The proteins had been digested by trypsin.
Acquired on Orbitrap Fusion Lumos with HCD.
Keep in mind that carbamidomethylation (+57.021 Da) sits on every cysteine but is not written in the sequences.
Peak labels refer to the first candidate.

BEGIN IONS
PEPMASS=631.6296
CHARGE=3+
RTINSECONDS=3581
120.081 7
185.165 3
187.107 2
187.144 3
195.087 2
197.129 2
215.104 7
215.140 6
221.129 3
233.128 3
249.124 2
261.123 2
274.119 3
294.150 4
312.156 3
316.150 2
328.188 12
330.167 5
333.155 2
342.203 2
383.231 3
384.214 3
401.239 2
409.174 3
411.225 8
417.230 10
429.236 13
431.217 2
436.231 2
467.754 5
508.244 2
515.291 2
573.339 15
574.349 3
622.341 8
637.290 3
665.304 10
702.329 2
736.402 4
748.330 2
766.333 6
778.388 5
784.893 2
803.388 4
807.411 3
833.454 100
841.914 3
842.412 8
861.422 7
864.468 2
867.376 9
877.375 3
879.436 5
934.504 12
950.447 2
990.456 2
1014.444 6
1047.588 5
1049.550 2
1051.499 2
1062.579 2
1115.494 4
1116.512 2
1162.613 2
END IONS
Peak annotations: 120.081 -> imm F, 195.087 -> b2, 294.150 -> y2, 312.156 -> int DLT-H2O, 330.167 -> int DLT, 333.155 -> b7(2+), 409.174 -> y3, 431.217 -> b9-H2O(2+), 436.231 -> b5, 508.244 -> y4, 637.290 -> y5, 665.304 -> b7, 702.329 -> y6-CH4SO, 748.330 -> y6-H2O, 766.333 -> y6, 778.388 -> b8, 861.422 -> b9-H2O, 867.376 -> y7, 879.436 -> b9, 950.447 -> y8-CH4SO, 1014.444 -> y8, 1051.499 -> y9-CH4SO, 1115.494 -> y9
Best hit: GHGAINDLTFTEEVDM(+15.99)K (very strong)
Modified residues: oxidation on M16 | Molecular formula: C80H125N21O30S | Precursor mass error: +2.5 ppm | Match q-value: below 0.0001 | Order taken from the database: G1-H2, G3-I5, N6-D7, M16-K17